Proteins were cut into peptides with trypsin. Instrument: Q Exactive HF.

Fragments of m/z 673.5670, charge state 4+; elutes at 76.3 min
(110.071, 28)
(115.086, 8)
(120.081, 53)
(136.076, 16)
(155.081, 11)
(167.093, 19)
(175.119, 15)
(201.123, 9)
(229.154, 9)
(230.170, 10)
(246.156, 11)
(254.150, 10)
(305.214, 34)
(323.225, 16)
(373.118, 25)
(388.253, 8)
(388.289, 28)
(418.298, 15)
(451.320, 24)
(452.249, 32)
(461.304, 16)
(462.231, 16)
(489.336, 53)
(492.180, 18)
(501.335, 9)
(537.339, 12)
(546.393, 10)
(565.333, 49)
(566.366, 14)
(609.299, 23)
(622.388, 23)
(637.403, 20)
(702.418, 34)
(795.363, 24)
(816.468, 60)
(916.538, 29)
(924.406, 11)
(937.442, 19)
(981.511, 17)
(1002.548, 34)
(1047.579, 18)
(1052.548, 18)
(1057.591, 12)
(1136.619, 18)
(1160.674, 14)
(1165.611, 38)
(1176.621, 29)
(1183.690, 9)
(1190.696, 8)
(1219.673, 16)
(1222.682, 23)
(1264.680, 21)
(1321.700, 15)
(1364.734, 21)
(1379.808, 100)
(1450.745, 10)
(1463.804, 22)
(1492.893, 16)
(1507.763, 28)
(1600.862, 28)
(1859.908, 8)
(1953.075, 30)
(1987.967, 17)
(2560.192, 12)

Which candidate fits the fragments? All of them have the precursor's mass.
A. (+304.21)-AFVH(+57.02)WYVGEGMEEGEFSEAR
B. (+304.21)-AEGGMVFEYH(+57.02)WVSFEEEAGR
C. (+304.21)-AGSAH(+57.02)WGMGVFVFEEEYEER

(+304.21)-AFVH(+57.02)WYVGEGMEEGEFSEAR, option A. b and y ions that find a matching peak: 14 for A, 2 for B and 1 for C.

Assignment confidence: probable
Interpreted peaks: 175.12 y1, 246.16 y2, 462.23 y4, 609.30 y5, 795.36 y7, 924.41 y8, 622.39 b3, 816.47 b4, 1002.55 b5, 1165.61 b6, 1264.68 b7, 1321.70 b8, 1450.75 b9, 1507.76 b10, 110.07 immonium H, 120.08 immonium F, 136.08 immonium Y, 305.21 cleaved tag